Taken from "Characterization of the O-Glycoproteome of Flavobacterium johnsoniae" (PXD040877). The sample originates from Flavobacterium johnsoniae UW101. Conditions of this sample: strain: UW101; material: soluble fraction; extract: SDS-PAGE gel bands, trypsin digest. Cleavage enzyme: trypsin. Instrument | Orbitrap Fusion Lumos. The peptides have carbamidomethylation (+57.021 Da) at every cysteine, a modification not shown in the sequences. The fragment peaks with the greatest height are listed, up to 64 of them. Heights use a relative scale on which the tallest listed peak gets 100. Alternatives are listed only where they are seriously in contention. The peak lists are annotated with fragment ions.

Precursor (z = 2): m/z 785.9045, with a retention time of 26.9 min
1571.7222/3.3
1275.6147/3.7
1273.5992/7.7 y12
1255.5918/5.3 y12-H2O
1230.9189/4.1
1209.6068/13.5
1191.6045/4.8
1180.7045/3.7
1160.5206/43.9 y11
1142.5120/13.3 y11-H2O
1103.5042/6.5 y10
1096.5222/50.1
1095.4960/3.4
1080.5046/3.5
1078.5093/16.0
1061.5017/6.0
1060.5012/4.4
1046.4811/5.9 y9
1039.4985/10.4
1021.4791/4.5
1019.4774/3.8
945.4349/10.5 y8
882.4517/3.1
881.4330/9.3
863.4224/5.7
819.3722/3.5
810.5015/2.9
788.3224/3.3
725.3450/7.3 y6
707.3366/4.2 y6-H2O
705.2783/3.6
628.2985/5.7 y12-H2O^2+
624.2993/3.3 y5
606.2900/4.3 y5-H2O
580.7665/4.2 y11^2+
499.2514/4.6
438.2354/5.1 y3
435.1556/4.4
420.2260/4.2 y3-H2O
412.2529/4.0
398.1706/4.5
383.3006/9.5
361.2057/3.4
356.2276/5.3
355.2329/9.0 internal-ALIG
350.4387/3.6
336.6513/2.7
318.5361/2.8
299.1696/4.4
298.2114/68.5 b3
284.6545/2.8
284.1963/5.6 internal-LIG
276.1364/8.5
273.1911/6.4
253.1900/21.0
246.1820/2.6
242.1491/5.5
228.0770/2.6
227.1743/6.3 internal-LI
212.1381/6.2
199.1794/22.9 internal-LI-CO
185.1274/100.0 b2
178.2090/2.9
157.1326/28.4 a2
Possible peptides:
1. IALIGGTGYTGEM(diox)KK (favoured)
Precursor neutral mass: 1569.794 Da